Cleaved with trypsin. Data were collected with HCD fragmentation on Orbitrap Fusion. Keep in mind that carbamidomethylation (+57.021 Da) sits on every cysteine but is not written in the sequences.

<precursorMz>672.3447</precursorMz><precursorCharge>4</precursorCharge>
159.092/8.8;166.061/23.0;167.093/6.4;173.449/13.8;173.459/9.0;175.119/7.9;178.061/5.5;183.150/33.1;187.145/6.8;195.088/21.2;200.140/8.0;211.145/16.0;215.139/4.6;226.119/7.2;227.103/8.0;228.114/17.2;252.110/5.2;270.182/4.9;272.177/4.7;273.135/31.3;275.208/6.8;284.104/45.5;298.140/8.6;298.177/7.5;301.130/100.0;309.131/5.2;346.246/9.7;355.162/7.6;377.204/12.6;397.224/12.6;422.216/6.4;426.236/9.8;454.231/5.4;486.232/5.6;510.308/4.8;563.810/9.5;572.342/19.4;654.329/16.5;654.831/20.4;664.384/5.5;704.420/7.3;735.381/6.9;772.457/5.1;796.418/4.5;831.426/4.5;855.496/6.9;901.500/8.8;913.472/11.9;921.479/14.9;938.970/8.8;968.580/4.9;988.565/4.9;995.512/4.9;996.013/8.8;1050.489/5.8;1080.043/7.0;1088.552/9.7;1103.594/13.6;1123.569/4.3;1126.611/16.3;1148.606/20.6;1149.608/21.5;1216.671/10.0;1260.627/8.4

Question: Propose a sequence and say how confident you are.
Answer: {"YHPIWLNTHFNHPQEVTPEAKK": 0.99}

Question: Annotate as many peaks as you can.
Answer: 301.13 b2; 273.14 a2; 572.34 y5; 1126.61 y10; 397.22 internal-PIW; 426.24 internal-PEAK; 346.25 y3; 1088.55 y18 2+; 563.81 y10 2+; 901.50 y8; 996.01 y17 2+ M+1; 938.97 y16 2+; 159.09 imm. W; 298.14 internal-PEA; 355.16 internal-PQE; 298.18 internal-VTP; 1080.04 y18-NH3 2+; 275.21 y2; 454.23 b7-NH3 2+; 772.46 y7; 995.51 y17 2+; 510.31 internal-PIWL; 831.43 y14 2+

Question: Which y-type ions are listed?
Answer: y2, y3, y5, y7, y8, y10, y14, y16, y17 and y18.

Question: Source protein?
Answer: L-lysine 2,3-aminomutase (kamA, Q8RHX4), residues 224 to 245.

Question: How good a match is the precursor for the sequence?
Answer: Error in ppm: +1.7 (calculated m/z 672.3436).